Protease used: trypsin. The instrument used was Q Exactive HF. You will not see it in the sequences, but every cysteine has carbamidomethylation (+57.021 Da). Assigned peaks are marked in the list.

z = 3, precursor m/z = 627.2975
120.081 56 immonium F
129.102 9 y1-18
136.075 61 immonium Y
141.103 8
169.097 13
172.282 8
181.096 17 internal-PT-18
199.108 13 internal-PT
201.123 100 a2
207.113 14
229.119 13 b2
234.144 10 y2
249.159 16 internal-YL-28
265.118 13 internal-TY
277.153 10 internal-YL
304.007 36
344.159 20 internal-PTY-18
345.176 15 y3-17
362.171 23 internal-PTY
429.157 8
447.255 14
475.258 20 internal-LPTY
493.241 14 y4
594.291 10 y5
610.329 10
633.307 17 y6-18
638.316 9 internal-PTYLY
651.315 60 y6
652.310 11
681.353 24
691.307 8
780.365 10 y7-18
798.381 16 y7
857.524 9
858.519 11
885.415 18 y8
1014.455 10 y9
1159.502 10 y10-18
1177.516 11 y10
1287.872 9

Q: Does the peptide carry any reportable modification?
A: No modifications to list.

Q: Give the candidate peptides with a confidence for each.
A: DLPTYLYESFGTMQSK (confidence 0.99)

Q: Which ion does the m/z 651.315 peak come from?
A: Assignment for m/z 651.315: y6, i.e. the last 6 residues (GTMQSK), charge 1+.

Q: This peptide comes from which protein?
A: Type VI secretion protein, EvpB/VC_A0108 family (evpB, A0AAI8MPS7), residues 301 to 316.